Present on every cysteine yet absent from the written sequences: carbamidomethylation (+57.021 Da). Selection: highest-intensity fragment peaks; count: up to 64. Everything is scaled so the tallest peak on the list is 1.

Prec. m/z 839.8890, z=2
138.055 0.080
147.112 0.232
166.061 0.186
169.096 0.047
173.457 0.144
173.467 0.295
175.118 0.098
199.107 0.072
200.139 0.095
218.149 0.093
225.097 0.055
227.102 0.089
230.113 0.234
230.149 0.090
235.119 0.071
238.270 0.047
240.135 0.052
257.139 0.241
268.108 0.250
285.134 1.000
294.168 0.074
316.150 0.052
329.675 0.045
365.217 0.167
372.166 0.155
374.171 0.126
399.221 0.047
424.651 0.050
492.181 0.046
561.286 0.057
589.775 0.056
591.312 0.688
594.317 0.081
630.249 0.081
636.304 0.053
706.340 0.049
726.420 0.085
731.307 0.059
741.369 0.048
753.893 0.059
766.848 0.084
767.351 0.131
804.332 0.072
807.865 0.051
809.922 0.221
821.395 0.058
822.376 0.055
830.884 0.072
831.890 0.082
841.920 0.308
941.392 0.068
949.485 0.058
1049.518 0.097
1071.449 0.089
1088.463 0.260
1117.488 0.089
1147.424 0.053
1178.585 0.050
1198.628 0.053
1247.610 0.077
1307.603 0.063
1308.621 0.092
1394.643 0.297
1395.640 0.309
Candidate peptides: {"FHSEETKNDPEFAK": 0.99}
Modifications: none; Observed mass: 1677.763 Da; Order not fixed by the main ion series: F1-H2, T6-N8, P10-E11
Identified fragments: 285.13 [b2], 591.31 [y5], 1395.64 [y12 M+1], 1394.64 [y12], 1088.46 [b9], 257.14 [a2], 147.11 [y1], 365.22 [y3], 372.17 [b3], 374.17 [PEF internal], 1049.52 [y9], 200.14 [y2-H2O], 218.15 [y2], 230.15 [TK internal], 227.10 [PE internal], 630.25 [b5], 199.11 [PE-CO internal], 830.88 [p-H2O^2], 1307.60 [y11], 225.10 [HS internal], 706.34 [y6]

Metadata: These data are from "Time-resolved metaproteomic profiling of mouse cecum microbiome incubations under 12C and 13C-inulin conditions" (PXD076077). Digested with trypsin. The instrument was Orbitrap Fusion, and the fragmentation method was HCD.